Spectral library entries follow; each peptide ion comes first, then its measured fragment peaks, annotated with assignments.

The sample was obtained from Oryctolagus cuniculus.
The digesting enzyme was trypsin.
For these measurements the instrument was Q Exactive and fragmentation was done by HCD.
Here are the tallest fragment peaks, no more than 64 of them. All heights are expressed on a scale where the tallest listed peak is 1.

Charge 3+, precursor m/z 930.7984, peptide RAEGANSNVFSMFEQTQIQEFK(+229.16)
100.0685 : 0.05; 101.0714 : 0.25 <Imm-Q>; 103.0545 : 0.06; 104.0531 : 0.21 <Imm-M>; 120.0810 : 1.00 <Imm-F>; 123.0098 : 0.06
143.2218 : 0.07; 166.2899 : 0.06; 195.0762 : 0.11; 212.1031 : 0.09 <internal-QT-18>; 213.0878 : 0.10; 214.1550 : 0.07
216.9196 : 0.07; 219.0796 : 0.10 <internal-SM>; 228.0625 : 0.06; 230.1133 : 0.34 <internal-QT>; 230.1699 : 0.23 <whole tag>; 240.0975 : 0.11 <internal-EQ-18>
249.1229 : 0.13 <internal-FE-28>; 251.1214 : 0.08 <internal-MF-28>; 258.1084 : 0.10 <internal-EQ>; 263.6277 : 0.06; 277.1182 : 0.10 <internal-FE>; 279.1158 : 0.07 <internal-MF>
293.7869 : 0.06; 322.6622 : 0.07; 323.1353 : 0.15; 341.1453 : 0.13; 343.1983 : 0.08 <internal-TQI>; 357.1882 : 0.14 <b3>
376.2751 : 0.48 <y1>; 383.6683 : 0.06; 450.2196 : 0.20 <b9(2+)>; 467.6418 : 0.07; 473.2552 : 0.08; 485.2477 : 0.07 <b5>
523.3431 : 0.63 <y2>; 599.2881 : 0.14 <b6>; 634.2912 : 0.07; 652.3875 : 0.41 <y3>; 686.3225 : 0.09 <b7>; 763.4225 : 0.11 <y4-17>
780.4459 : 0.58 <y4>; 790.0911 : 0.08; 800.3632 : 0.40 <b8>; 871.4368 : 0.28 <a9>; 893.5321 : 0.37 <y5>; 899.4308 : 0.25 <b9>
1004.5494 : 0.09 <y6-17>; 1018.5054 : 0.14 <a10>; 1021.5865 : 0.11 <y6>; 1046.4983 : 0.11 <b10>; 1115.5278 : 0.11 <b11-18>; 1122.6259 : 0.13 <y7>
1133.5308 : 0.18 <b11>; 1236.5720 : 0.22 <a12>; 1264.5658 : 0.09 <b12>; 1265.5670 : 0.19; 1383.6271 : 0.09; 1411.6542 : 0.09 <b13>
1790.5110 : 0.08; 1870.8472 : 0.09
Est. probability: 99%

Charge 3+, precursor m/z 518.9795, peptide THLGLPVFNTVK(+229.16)
103.0546 : 0.06; 110.0715 : 0.12 <Imm-H>; 120.0809 : 1.00 <Imm-F>; 136.0757 : 0.03; 157.1254 : 0.04; 166.0611 : 0.02
167.0928 : 0.05; 169.1333 : 0.13 <internal-PV-28>; 171.0762 : 0.02; 171.1123 : 0.03 <internal-LG>; 173.1285 : 0.05; 175.1201 : 0.02
183.1131 : 0.03; 188.1028 : 0.04 <internal-NT-28>; 195.0876 : 0.08; 197.1284 : 0.08 <internal-PV>; 198.0871 : 0.06 <internal-NT-18>; 211.1189 : 0.04 <a2>
216.0974 : 0.03 <internal-NT>; 217.0968 : 0.04; 221.1034 : 0.03 <b2-18>; 222.0873 : 0.03; 230.1701 : 0.15 <whole tag>; 239.1136 : 0.38 <b2>
248.1805 : 0.06; 251.1499 : 0.06 <internal-HL>; 262.1180 : 0.07 <internal-FN>; 281.4514 : 0.02; 310.1814 : 0.04 <b6(2+)>; 314.2050 : 0.05
331.2545 : 0.03; 336.1660 : 0.07; 336.7163 : 0.03 <y4-18(2+)>; 352.1974 : 0.15 <b3>; 375.2731 : 0.03; 376.2509 : 0.03
376.2752 : 0.68 <y1>; 393.2603 : 0.03; 409.2188 : 0.20 <b4>; 421.2555 : 0.04 <internal-HLGL>; 422.5178 : 0.02; 435.2346 : 0.02
450.2523 : 0.03; 458.2400 : 0.03 <internal-PVFN>; 475.3436 : 0.30 <y2>; 494.3085 : 0.09 <a5>; 501.3232 : 0.02; 504.2920 : 0.05 <b5-18>
522.3034 : 0.37 <b5>; 558.3780 : 0.02 <y3-18>; 576.3907 : 0.17 <y3>; 619.3530 : 0.04 <b6>; 672.4207 : 0.06 <y4-18>; 673.4125 : 0.08 <y4-17>
690.4325 : 0.09 <y4>; 718.4257 : 0.08 <b7>; 819.4887 : 0.02 <y5-18>; 820.4789 : 0.04 <y5-17>; 1021.1757 : 0.03; 1041.3248 : 0.02
1073.6470 : 0.02; 1078.2203 : 0.02; 1236.7125 : 0.03; 1364.4431 : 0.02
Est. probability: 99%

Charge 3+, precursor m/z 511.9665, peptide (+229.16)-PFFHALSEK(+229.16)
110.0715 : 1.00 <Imm-H>; 120.0809 : 0.11 <Imm-F>; 150.1174 : 0.01; 157.1334 : 0.03; 181.1081 : 0.02 <internal-HA-28>; 209.1033 : 0.02 <internal-HA>
230.1698 : 0.15 <whole tag>; 357.7181 : 0.02; 365.7151 : 0.05; 376.2751 : 0.08 <y1>; 379.7125 : 0.13 <b4(2+)>; 415.2309 : 0.03 <b5(2+)>
446.2955 : 0.06 <a2>; 474.2906 : 0.21 <b2>; 505.3177 : 0.05 <y2>; 592.3495 : 0.18 <y3>; 593.3629 : 0.14 <a3>; 620.3553 : 0.02
621.3591 : 0.37 <b3>; 705.4332 : 0.09 <y4>; 730.4210 : 0.01 <a4>; 758.4144 : 0.02 <b4>; 776.4702 : 0.05 <y5>
Est. probability: 99%

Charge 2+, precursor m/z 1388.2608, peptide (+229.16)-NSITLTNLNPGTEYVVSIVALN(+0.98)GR
105.8350 : 0.07; 108.5027 : 0.07; 111.0930 : 0.07; 118.3568 : 0.07; 121.9192 : 0.09; 137.4534 : 0.09
155.1204 : 0.08; 166.1799 : 0.07; 173.1496 : 0.10; 175.1190 : 0.11 <y1>; 182.5941 : 0.09; 228.5389 : 0.10
230.1702 : 0.26 <whole tag>; 232.1403 : 1.00 <y2>; 313.1169 : 0.08; 344.2131 : 0.28 <b1>; 403.2491 : 0.11 <a2>; 431.2447 : 0.57 <b2>
447.2049 : 0.08; 516.3333 : 0.20 <a3>; 521.2379 : 0.08; 523.9119 : 0.08; 536.3982 : 0.08; 538.6661 : 0.09
544.3295 : 0.41 <b3>; 548.2363 : 0.09 <internal-PGTEY>; 602.3925 : 0.09; 617.3798 : 0.10 <a4>; 630.3548 : 0.10 <y6>; 645.3764 : 0.38 <b4>
645.4718 : 0.09; 730.4655 : 0.14 <a5>; 736.9946 : 0.09; 758.2524 : 0.09; 758.4570 : 0.17 <b5>; 830.4673 : 0.15 <y8>
859.5093 : 0.17 <b6>; 955.5355 : 0.11 <b7-18>; 973.5466 : 0.29 <b7>; 1062.2628 : 0.11; 1080.8032 : 0.10; 1086.6404 : 0.11 <b8>
1200.6707 : 0.21 <b9>; 1309.2413 : 0.10; 1575.8247 : 0.31 <y15>; 1689.8710 : 0.18 <y16>; 1868.3059 : 0.09; 1951.5276 : 0.11
2131.1423 : 0.13 <y20>; 2775.9429 : 0.11
Est. probability: 98%

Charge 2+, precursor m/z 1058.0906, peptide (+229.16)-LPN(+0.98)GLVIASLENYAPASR
104.3922 : 0.03; 112.0267 : 0.04; 112.0871 : 0.03 <Imm-R-17>; 121.4945 : 0.02; 131.8946 : 0.03; 134.7743 : 0.03
175.1188 : 0.12 <y1>; 175.1566 : 0.03; 176.1594 : 0.08; 188.1595 : 0.08; 207.0143 : 0.03; 229.1862 : 0.04
230.1701 : 1.00 <whole tag>; 270.1071 : 0.05 <internal-PN(+0.98)G>; 297.7288 : 0.03; 301.8450 : 0.03; 314.2553 : 0.04; 315.2593 : 0.39 <a1>
341.8689 : 0.03; 343.2538 : 0.49 <b1>; 355.1967 : 0.04; 383.1914 : 0.09 <internal-PN(+0.98)GL>; 397.3799 : 0.03; 413.2139 : 0.06 <y4-17>
430.2413 : 0.09 <y4>; 454.2654 : 0.06; 458.3169 : 0.03; 482.2594 : 0.09 <internal-PN(+0.98)GLV>; 498.4825 : 0.03; 555.3336 : 0.42 <b3>
567.3478 : 0.03; 684.2673 : 0.03; 725.4394 : 0.04 <b5>; 778.3818 : 0.12 <y7>; 780.7465 : 0.03; 784.4715 : 0.04
824.5104 : 0.04 <b6>; 937.5884 : 0.04 <b7>; 943.1059 : 0.04; 1014.0635 : 0.04; 1048.0367 : 0.03; 1107.5377 : 0.05 <y10>
1178.5737 : 0.12 <y11>; 1181.7252 : 0.03; 1291.6600 : 0.06 <y12>; 1391.7196 : 0.04; 1528.4202 : 0.03; 1560.8345 : 0.30 <y15>
1568.3917 : 0.04; 1675.8540 : 0.09 <y16>; 1686.2301 : 0.04; 1702.4752 : 0.04; 1756.8870 : 0.04; 1772.9222 : 0.15 <y17>
1774.9036 : 0.08; 1927.1599 : 0.03; 1958.0186 : 0.06; 1961.0155 : 0.04
Est. probability: 99%

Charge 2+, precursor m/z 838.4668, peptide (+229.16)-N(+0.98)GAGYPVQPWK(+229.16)
102.3461 : 0.15; 108.0197 : 0.12; 131.9010 : 0.12; 138.8414 : 0.15; 175.1179 : 0.16; 217.1459 : 0.15
228.7360 : 0.17; 230.1697 : 1.00 <whole tag>; 248.1802 : 0.21; 248.7798 : 0.14; 345.1968 : 0.75 <b1>; 376.2746 : 0.24 <y1>
420.2726 : 0.15; 493.5410 : 0.15; 530.2753 : 0.20 <b4>; 593.8600 : 0.16; 659.4049 : 0.55 <y3>; 665.3451 : 0.23 <a5>
693.3422 : 0.38 <b5>; 722.7963 : 0.17; 756.1300 : 0.17; 790.0677 : 0.17; 889.4641 : 0.18 <b7>; 983.5844 : 0.19 <y6>
1017.5119 : 0.29 <b8>; 1521.7982 : 0.16; 1672.2107 : 0.26
Est. probability: 99%